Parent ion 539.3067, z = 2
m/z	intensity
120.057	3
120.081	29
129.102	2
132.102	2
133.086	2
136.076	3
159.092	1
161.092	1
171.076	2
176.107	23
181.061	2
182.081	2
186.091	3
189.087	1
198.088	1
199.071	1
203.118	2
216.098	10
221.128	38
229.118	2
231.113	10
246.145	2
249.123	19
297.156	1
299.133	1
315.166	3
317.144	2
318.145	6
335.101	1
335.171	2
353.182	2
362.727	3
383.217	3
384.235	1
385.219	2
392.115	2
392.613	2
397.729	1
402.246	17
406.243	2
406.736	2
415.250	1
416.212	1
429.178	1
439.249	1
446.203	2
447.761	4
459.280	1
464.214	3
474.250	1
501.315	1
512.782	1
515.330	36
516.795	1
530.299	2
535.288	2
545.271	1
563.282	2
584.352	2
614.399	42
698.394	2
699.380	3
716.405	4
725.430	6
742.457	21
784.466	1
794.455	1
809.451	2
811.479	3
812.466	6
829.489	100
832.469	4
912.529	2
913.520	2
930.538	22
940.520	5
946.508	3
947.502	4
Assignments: y1 +L = 132.102; y2 +N = 246.145; y3 +R = 402.246; y4 +I = 515.330; y5 +V = 614.399; y6 +Q = 742.457; y7 +S = 829.489; y7^2+ = 415.250; y8 +T = 930.538; b2 +FT = 249.123; b4 +SQ = 464.214; b5 +V = 563.282; b7 +IR = 832.469; b8 +N = 946.508; y2-NH3 = 229.118; y3-H2O = 384.235; y3-NH3 = 385.219; y6-NH3 = 725.430; y7-H2O = 811.479; y7-NH3 = 812.466; y7-H2O^2+ = 406.243; y7-NH3^2+ = 406.736; y8-H2O = 912.529; b2-H2O = 231.113; b3-H2O = 318.145; b4-H2O = 446.203; b5-H2O = 545.271; a2 = 221.128; a5 = 535.288; parent-H2O^2+ = 530.299; int(TS-CO) = 161.092; int(TS-H2O) = 171.076; int(TS) = 189.087; int(SQ-H2O) = 198.088; int(SQ) = 216.098; int(SQV-H2O) = 297.156; int(TSQ-H2O) = 299.133; int(SQV) = 315.166; int(TSQ) = 317.144; int(TSQV) = 416.212; imm F = 120.081
Possible sequences:
* FTSQVIRNL (very high, 99%)
PTMs: none; Mass error: +0.9 ppm; Matched intensity: 81%; Bonds covered: 8 of 8; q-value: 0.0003; From protein: Cytoplasmic dynein 1 heavy chain 1 (DYNC1H1, Q14204); Location: 3054-3062; Precursor neutral mass: 1076.599 Da

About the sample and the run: Taxon: Homo sapiens. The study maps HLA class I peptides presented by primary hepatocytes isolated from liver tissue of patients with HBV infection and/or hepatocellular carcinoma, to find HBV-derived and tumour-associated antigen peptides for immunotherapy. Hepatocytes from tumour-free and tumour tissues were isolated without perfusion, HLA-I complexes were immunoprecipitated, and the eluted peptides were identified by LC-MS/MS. Conditions of this sample: extract: HLA-I bound peptides (immunoprecipitation). Digestion: none; peptides measured without protease treatment. Spectra from Orbitrap Fusion Lumos, fragmentation method HCD.